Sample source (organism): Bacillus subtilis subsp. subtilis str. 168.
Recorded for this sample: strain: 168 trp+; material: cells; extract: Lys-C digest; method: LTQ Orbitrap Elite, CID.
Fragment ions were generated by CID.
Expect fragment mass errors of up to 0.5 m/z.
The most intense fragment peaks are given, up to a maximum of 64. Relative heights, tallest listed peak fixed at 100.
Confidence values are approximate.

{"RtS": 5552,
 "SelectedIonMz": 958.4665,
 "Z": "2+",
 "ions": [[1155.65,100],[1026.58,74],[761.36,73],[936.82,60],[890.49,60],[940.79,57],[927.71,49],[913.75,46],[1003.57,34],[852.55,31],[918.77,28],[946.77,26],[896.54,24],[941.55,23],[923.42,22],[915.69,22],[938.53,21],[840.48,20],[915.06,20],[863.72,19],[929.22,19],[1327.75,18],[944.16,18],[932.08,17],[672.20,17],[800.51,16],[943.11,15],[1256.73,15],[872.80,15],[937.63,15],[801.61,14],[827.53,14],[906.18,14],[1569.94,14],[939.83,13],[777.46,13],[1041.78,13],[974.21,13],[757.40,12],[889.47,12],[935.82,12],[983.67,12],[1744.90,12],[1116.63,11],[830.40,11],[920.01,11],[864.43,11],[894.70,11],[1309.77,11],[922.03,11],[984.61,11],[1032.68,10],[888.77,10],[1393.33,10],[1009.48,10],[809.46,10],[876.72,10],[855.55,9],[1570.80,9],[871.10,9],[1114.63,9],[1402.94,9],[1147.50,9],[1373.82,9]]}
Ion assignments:
  761.36 y7+
  890.49 y8+ +E
  1003.57 y9+ +L
  1116.63 y10+ +L
  1744.90 y15+
  800.51 b6+
  1026.58 b8+ +LL
  1155.65 b9+ +E
  1256.73 b10+ +T
  1327.75 b11+ +A
  1569.94 b13+ +NQ
  896.54 b7-NH3+
  1309.77 b11-H2O+
  1570.80 b13+ 13C
Peptide: (carb)-KLQEEELLETANQQEA
Posterior probability: 0.75
Other contenders: K(carb)LQEEELLETANQQEA (0.05)
Too few site-determining ions to place the modification firmly.
Precursor neutral mass: 1914.918 Da